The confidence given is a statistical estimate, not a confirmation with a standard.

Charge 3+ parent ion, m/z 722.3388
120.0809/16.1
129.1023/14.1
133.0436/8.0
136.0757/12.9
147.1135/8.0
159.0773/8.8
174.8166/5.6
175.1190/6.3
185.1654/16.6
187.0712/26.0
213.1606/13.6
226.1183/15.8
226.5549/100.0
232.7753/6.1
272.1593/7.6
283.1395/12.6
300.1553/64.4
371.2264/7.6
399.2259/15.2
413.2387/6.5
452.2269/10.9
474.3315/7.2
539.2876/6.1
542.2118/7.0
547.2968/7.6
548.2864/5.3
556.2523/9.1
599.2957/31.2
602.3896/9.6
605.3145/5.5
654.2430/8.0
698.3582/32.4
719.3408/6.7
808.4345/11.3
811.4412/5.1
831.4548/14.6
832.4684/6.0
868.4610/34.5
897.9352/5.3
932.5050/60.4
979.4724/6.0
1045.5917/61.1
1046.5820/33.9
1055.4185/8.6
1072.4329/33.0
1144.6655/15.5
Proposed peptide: FDGVHGNETDPQGIVFGYGR
Reliability: 90%
Elemental formula: C96H137N27O31; Theoretical neutral mass: 2163.9974 Da; Intensity explained: 35%; Backbone bonds with an ion: 8 of 19; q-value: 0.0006; Observed mass: 2163.995 Da
Assigned peaks:
120.0809,imm(F)
136.0757,imm(Y)
175.1190,y1
283.1395,internal PQG
300.1553,y5^2
452.2269,y4
547.2968,y10^2
556.2523,b5
599.2957,y5
698.3582,y6
811.4412,y7
868.4610,y8
1055.4185,b10-NH3
1072.4329,b10
Likely also present: GELVITNDGATILK (2+), giving y1 147.1135, b2 187.0712, b4 399.2259, y4 474.3315, y6 602.3896, y8 831.4548, y9 932.5050, y10 1045.5917, y11 1144.6655

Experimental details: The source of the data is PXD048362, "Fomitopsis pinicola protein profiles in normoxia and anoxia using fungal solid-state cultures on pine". Species: Fomitopsis pinicola. Peptides were generated by digestion with trypsin. Instrument used: Orbitrap Exploris 480.